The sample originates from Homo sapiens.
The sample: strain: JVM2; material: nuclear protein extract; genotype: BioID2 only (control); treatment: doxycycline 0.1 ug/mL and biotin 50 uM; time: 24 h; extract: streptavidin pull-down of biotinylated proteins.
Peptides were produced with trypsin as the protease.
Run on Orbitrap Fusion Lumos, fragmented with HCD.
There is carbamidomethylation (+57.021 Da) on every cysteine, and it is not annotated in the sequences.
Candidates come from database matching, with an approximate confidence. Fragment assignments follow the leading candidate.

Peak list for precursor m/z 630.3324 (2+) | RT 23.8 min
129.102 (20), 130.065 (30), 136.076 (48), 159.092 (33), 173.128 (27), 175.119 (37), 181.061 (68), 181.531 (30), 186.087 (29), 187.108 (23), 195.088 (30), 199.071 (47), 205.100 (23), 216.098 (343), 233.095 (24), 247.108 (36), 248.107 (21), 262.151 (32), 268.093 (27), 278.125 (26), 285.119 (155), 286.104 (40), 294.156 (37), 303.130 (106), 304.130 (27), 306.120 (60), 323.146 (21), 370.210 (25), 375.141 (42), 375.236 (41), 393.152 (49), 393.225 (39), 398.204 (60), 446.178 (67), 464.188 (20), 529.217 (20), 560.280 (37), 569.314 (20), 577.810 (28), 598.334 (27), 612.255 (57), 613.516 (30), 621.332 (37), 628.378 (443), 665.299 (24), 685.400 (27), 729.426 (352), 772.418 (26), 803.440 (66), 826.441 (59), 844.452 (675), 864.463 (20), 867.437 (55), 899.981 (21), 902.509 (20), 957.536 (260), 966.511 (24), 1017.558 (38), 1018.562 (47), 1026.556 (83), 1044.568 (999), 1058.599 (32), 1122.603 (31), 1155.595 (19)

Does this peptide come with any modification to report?
No reportable modification.

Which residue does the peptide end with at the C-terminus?
R, arginine.

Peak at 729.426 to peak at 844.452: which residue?
The gap is 115.026, which matches aspartate (D), residue mass 115.027.

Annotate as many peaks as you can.
175.119 (y1) | 199.071 (b2-NH3) | 216.098 (b2) | 262.151 (y2) | 285.119 (b3-H2O) | 286.104 (b3-NH3) | 303.130 (b3) | 375.236 (y3) | 398.204 (b4-H2O) | 577.810 (y11-H2O²⁺) | 621.332 (parent-H2O²⁺) | 628.378 (y6) | 729.426 (y7) | 826.441 (y8-H2O) | 844.452 (y8) | 957.536 (y9) | 1026.556 (y10-H2O) | 1044.568 (y10) | 1155.595 (y11-NH3)

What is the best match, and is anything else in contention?
SQSIDTPGVISR (99%)
Another precursor seems to contribute: HGVVPLATYM[Oxidation]R, 2+, precursor 630.33. Ions: 195.088 (b2) | 294.156 (b3) | 393.225 (b4) | 867.437 (y7) | 966.511 (y8) | 1122.603 (y10)